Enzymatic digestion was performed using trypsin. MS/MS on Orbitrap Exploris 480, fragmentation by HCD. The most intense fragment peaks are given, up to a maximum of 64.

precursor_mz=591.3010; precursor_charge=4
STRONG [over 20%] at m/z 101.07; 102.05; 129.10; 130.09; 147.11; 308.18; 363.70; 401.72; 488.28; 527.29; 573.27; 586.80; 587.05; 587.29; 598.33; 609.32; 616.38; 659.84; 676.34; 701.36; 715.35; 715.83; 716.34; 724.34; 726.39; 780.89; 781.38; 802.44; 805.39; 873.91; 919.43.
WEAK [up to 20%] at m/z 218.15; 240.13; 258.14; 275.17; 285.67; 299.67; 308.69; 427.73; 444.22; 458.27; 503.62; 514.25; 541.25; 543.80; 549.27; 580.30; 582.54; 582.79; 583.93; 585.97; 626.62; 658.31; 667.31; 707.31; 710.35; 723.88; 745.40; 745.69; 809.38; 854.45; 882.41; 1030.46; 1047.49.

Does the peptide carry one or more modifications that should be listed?
None to report.

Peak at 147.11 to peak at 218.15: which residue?
Taking the difference yields 71.04, in agreement with alanine (A), residue mass 71.04.

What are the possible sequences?
GRTEEKTNQTMGNIGEKAQAAK, probability 0.99

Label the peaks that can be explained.
| m/z | ion |
|---|---|
| 129.10 | y1-H2O |
| 587.29 | prec-NH3++++ iso1 |
| 587.05 | prec-NH3++++ |
| 147.11 | y1 |
| 724.34 | b13++ |
| 802.44 | y8 |
| 101.07 | imm. Q |
| 659.84 | y13++ |
| 130.09 | y1-NH3 |
| 586.80 | prec-H2O++++ |
| 102.05 | imm. E |
| 573.27 | b5 |
| 488.28 | y5 |
| 701.36 | b6 |
| 609.32 | y12++ |
| 873.91 | b16++ |
| 616.38 | y6 |
| 258.14 | internal EK |
| 218.15 | y2 |
| 543.80 | y11++ |
| 667.31 | b12++ |
| 723.88 | y14++ |
| 308.69 | y6++ |
| 444.22 | b4 |
| 809.38 | b15++ |
| 658.31 | b12-H2O++ |
| 458.27 | y9++ |
| 240.13 | internal EK-H2O |

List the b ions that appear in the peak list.
b4, b5, b6, b12, b13, b15 and b16.

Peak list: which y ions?
y1, y2, y5, y6, y8, y9, y11, y12, y13 and y14.

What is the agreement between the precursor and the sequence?
Error +1.8 ppm vs. calculated m/z 591.2999.

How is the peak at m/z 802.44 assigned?
m/z 802.44 = y8; the last 8 residues (GEKAQAAK), charge 1+.